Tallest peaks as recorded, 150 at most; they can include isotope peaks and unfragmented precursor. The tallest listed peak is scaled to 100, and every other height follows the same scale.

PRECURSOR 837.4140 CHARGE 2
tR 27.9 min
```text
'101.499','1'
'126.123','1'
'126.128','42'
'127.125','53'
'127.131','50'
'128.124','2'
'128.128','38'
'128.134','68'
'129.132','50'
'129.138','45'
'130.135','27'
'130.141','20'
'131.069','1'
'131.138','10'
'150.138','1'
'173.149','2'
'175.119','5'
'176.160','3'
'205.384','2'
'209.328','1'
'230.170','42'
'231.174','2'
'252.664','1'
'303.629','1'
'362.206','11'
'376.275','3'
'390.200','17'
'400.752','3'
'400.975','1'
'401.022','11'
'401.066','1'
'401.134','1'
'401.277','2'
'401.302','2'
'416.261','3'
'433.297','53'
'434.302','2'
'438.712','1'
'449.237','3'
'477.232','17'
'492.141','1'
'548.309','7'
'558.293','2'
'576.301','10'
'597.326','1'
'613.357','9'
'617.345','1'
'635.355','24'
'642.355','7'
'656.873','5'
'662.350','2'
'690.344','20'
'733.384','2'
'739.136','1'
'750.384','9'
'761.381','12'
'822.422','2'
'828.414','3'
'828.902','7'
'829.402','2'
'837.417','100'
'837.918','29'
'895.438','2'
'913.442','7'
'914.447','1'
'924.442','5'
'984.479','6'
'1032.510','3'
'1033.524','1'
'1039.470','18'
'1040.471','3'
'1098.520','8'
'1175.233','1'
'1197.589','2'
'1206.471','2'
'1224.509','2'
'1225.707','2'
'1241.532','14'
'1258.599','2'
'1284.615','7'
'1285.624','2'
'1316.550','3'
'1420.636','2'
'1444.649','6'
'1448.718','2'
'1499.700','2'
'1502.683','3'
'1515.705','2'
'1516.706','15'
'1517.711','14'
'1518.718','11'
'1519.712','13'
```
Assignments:
- 126.12: reporter ion
- 126.13: reporter ion
- 127.13: reporter ion
- 127.13: reporter ion
- 128.12: reporter ion
- 128.13: reporter ion
- 128.13: reporter ion
- 129.13: reporter ion
- 129.14: reporter ion
- 130.14: reporter ion
- 130.14: reporter ion
- 131.14: reporter ion
- 230.17: whole tag
- 231.17: whole tag 13C
- 362.21: a1
- 376.28: y1
- 390.20: b1
- 433.30: y2
- 434.30: y2 13C
- 449.24: a2
- 477.23: b2
- 548.31: a3
- 558.29: b3-18
- 576.30: b3
- 617.35: y4-18
- 635.36: y4
- 662.35: a4
- 690.34: b4
- 733.38: a5
- 750.38: y5
- 761.38: b5
- 828.41: prec-18(2+)
- 828.90: prec-17(2+)
- 829.40: prec-17(2+) 13C
- 837.42: prec(2+)
- 837.92: prec(2+) 13C
- 895.44: y6-18
- 913.44: y6
- 914.45: y6 13C
- 924.44: b6
- 984.48: y7
- 1039.47: b7
- 1040.47: b7 13C
- 1098.52: y8
- 1197.59: y9
- 1224.51: b9-17
- 1241.53: b9
- 1284.62: y10
- 1285.62: y10 13C
Top hit: (tmt)-C(cam)SVNAYDSDGK(tmt)
Estimated confidence: 0.99
Also possible: none close
Molecular formula: C64[13C]8H114N16[15N]2O25S; From protein: Endothelial cell-selective adhesion molecule (Esam, Q6AYD4); Protein positions: 129-139; Protein's organism: Rattus norvegicus; Order not shown by the fragments: S8-D9

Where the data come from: Taxonomy: Rattus norvegicus. For digestion, trypsin was used. Data were collected with HCD fragmentation on Q Exactive.